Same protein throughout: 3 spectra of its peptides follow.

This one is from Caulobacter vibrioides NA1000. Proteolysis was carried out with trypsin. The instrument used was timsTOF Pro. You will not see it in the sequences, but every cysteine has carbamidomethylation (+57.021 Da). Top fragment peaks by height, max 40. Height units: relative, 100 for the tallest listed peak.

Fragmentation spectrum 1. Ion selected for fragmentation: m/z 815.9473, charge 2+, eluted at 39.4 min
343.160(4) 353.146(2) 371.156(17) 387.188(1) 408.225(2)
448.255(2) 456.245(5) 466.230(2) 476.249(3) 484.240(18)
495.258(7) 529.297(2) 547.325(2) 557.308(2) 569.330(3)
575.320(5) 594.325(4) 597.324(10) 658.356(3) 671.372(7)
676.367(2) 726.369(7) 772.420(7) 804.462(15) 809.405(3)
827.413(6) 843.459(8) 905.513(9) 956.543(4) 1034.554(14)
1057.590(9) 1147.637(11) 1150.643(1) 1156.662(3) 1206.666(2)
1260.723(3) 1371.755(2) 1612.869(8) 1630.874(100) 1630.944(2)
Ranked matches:
#1 PSGEIIETPIVSNFK | 90%
Fragment annotation: y_3 408.225, y_4 495.258, y_5 594.325, y_7 804.462, y_8 905.513, y_9 1034.554, y_10 1147.637, y_11 1260.723, b_4 371.156, b_5 484.240, b_6 597.324, b_7 726.369, b_8 827.413, y_12-H2O 1371.755, b_4-H2O 353.146, b_5-H2O 466.230, b_8-H2O 809.405, a_4 343.160, a_5 456.245, a_6 569.330, precursor 1630.874, internal-SGEI 387.188, internal-PIVSNF 658.356

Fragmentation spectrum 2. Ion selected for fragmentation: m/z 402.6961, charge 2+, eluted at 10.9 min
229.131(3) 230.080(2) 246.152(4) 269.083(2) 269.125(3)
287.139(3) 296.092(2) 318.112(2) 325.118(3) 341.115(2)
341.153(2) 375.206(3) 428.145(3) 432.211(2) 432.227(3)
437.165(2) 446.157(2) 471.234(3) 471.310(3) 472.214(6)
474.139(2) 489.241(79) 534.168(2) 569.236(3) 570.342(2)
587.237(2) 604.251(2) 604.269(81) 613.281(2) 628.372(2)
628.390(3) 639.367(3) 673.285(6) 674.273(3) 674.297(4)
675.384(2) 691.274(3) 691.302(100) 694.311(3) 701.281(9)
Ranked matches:
#1 LSN[+0.9840]GGEAR | 99%
Fragment annotation: y_5 489.241, y_6 604.269, y_7 691.302, y_2-NH3 229.131, y_5-H2O 471.234, y_5-NH3 472.214, y_6-NH3 587.237, y_7-H2O 673.285, y_7-NH3 674.273, internal-N[+0.9840]GG 230.080

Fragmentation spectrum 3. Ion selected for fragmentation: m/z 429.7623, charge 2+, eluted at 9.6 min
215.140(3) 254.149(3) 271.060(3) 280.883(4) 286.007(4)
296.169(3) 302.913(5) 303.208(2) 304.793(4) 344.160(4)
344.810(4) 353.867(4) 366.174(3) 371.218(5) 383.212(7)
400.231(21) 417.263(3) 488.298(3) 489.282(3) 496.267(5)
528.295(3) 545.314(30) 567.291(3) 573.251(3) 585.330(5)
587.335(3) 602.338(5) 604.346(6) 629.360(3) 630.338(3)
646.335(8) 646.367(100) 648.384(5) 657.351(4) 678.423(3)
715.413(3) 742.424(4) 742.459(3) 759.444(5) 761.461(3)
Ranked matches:
#1 VITGANKR | 99%
Fragment annotation: y_2 303.208, y_3 417.263, y_4 488.298, y_5 545.314, y_6 646.367, y_7 759.444, y_3-NH3 400.231, y_5-NH3 528.295, y_7-NH3 742.424, y_7-H2O 2+ 371.218, internal-IT 215.140

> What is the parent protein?
DNA-directed RNA polymerase subunit beta' (rpoC, Q9AAU1).

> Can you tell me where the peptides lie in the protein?
VITGANKR (317-324), PSGEIIETPIVSNFK (746-760), LSNGGEAR (1082-1089).

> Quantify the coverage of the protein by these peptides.
Coverage 2% (31/1396 residues).